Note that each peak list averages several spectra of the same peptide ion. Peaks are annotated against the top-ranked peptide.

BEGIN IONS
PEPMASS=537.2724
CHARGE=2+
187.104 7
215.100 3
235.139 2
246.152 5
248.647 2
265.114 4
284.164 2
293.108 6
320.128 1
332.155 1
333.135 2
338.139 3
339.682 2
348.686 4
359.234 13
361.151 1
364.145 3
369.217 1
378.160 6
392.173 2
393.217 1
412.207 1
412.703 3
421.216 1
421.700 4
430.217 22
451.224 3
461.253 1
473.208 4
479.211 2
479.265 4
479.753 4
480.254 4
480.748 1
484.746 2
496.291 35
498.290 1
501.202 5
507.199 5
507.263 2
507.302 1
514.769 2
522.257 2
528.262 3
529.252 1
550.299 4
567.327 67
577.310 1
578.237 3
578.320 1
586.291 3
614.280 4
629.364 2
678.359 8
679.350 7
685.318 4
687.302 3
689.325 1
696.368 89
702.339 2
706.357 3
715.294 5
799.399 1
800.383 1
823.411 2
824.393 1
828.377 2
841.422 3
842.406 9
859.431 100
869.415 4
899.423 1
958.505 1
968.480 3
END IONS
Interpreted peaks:
y2 246.152
y3 359.234
y4 496.291
y4^2+ 248.647
y5 567.327
y5^2+ 284.164
y6 696.368
y6^2+ 348.686
y7 859.431
y7^2+ 430.217
y8 958.505
y8^2+ 479.753
b2 215.100
b3 378.160
b4 507.199
b5 578.237
b6 715.294
b7 828.377
b8 899.423
y4-17 479.265
y5-17 550.299
y6-18 678.359
y6-17 679.350
y6-18^2+ 339.682
y7-18 841.422
y7-17 842.406
y7-18^2+ 421.216
y7-17^2+ 421.700
a2 187.104
a4 479.211
a6 687.302
a7 800.383
p-18^2+ 528.262
internal YE-28 265.114
internal YE 293.108
internal EAH-18 320.128
internal EAH 338.139
internal YEA 364.145
internal VYE 392.173
internal AHLA 393.217
internal EAHL 451.224
internal YEAH 501.202
y8^2+ M+1 480.254
y8^2+ M+2 480.748
Call: DVYEAHLAR
Conf.: 99%
Mods: none | Share of listed intensity explained: 89% | Backbone bonds with an ion: 8 of 8 | Taxon: Zea mays | Order taken from the database: none

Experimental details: This one is from Zea mays. Fragmentation | CID.